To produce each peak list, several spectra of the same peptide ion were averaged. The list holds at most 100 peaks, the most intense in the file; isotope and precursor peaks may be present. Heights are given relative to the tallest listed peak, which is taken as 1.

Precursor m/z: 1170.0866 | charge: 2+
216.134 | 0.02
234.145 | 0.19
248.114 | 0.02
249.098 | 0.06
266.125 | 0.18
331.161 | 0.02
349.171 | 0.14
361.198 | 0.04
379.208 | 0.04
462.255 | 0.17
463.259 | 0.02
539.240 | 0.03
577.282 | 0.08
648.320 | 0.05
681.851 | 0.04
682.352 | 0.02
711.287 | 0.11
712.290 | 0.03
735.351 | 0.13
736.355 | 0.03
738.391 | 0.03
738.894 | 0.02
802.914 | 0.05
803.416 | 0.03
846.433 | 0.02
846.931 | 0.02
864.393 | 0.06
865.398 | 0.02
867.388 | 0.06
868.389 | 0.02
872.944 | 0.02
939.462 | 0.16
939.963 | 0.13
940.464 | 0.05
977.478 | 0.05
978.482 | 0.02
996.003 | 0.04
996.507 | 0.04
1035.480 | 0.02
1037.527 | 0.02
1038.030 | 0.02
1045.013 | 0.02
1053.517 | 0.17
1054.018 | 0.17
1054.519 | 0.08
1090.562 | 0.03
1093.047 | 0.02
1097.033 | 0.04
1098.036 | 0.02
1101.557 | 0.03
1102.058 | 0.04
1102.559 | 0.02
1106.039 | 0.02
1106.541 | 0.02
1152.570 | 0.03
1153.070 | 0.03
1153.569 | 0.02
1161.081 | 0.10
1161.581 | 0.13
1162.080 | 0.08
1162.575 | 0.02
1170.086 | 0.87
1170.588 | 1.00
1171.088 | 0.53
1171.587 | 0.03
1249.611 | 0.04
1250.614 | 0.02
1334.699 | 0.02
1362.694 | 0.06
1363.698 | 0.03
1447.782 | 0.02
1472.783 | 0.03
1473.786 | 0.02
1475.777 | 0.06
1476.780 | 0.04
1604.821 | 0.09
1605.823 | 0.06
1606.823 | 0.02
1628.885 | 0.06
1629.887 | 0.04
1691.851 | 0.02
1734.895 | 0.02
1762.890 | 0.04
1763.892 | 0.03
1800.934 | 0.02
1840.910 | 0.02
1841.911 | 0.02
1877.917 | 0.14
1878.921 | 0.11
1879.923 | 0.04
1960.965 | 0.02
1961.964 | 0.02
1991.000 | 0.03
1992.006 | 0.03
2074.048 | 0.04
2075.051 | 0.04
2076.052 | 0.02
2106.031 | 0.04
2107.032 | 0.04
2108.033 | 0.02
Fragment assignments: 216.134 is y2-H2O, 234.145 is y2, 248.114 is b2-H2O, 249.098 is b2-NH3, 266.125 is b2, 331.161 is y3-H2O, 349.171 is y3, 361.198 is b3-H2O, 379.208 is b3, 462.255 is y4, 463.259 is y4 13C, 539.240 is b4, 577.282 is y5, 648.320 is y6, 681.851 is b12++, 682.352 is b12++ 13C, 711.287 is b6, 712.290 is b6 13C, 735.351 is y7, 736.355 is y7 13C, 738.391 is b13++, 738.894 is b13++ 13C, 802.914 is b14++, 803.416 is b14++ 13C, 846.433 is b15++, 846.931 is b15++ 13C, 864.393 is y8, 865.398 is y8 13C, 867.388 is b7, 868.389 is b7 13C, 872.944 is b16-H2O++, 939.462 is b17++, 939.963 is b17++ 13C, 940.464 is b17++ 13C2, 977.478 is y9, 978.482 is y9 13C, 996.003 is b18++, 996.507 is b18++ 13C, 1035.480 is b9, 1037.527 is y19++, 1038.030 is y19++ 13C, 1053.517 is b19++, 1054.018 is b19++ 13C, 1054.519 is b19++ 13C2, 1090.562 is y10, 1093.047 is y20-NH3++, 1097.033 is b20++, 1101.557 is y20++, 1102.058 is y20++ 13C, 1102.559 is y20++ 13C2, 1161.081 is precursor-H2O++, 1161.581 is precursor-H2O++ 13C, 1162.080 is precursor-H2O++ 13C2, 1162.575 is precursor-H2O++ 13C3, 1170.086 is precursor++, 1170.588 is precursor++ 13C, 1171.088 is precursor++ 13C2, 1171.587 is precursor++ 13C3, 1249.611 is b11, 1250.614 is b11 13C, 1334.699 is a12, 1362.694 is b12, 1363.698 is b12 13C, 1447.782 is a13, 1472.783 is y14, 1473.786 is y14 13C, 1475.777 is b13, 1476.780 is b13 13C, 1604.821 is b14, 1605.823 is b14 13C, 1606.823 is b14 13C2, 1628.885 is y15, 1629.887 is y15 13C, 1691.851 is b15, 1734.895 is a16, 1762.890 is b16, 1763.892 is b16 13C, 1800.934 is y17, 1877.917 is b17, 1878.921 is b17 13C, 1879.923 is b17 13C2, 1960.965 is y18, 1961.964 is y18 13C, 1991.000 is b18, 1992.006 is b18 13C, 2074.048 is y19, 2075.051 is y19 13C, 2076.052 is y19 13C2, 2106.031 is b19, 2107.032 is b19 13C, 2108.033 is b19 13C2
Best hit: HQLC[+57.0215]GDRPATLLLESADIDSK [0.99]
Mods: carbamidomethylation on C4
Share of listed intensity explained: 97%
Bonds covered: 17 of 20
From protein: Anthranilate synthase component 1 (trpE, P00895)
Order not shown by the fragments: G5-D6, P8-A9, T10-L11

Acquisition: The sample is from Escherichia coli. Fragmentation used: HCD.